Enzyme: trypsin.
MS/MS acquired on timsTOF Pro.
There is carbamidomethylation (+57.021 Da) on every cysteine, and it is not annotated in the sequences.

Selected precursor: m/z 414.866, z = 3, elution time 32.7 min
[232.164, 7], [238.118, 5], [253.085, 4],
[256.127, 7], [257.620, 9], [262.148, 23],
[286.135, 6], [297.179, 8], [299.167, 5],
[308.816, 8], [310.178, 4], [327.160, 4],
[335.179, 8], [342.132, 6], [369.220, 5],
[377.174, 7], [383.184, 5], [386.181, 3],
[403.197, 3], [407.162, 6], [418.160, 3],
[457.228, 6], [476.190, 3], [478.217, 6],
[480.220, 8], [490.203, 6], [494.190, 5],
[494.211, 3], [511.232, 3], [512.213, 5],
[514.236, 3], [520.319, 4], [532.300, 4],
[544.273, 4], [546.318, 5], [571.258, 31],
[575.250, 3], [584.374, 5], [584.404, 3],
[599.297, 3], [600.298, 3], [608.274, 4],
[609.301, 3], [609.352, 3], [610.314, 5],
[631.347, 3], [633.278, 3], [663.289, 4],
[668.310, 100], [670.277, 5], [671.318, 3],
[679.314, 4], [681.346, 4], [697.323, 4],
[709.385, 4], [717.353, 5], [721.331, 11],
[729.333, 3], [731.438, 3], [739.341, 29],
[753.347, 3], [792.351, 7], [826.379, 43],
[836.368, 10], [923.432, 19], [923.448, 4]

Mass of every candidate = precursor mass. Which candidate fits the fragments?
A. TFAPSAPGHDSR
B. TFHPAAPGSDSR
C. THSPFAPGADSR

Selected: A, TFAPSAPGHDSR.

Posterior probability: 99%
Peaks accounted for: 238.118 internal APS-H2O | 256.127 internal APS | 257.620 y(4)++ | 262.148 y(2) | 286.135 y(5)++ | 377.174 y(3) | 403.197 internal FAPS | 514.236 y(4) | 571.258 y(5) | 668.310 y(6) | 721.331 y(7)-H2O | 739.341 y(7) | 826.379 y(8) | 923.432 y(9)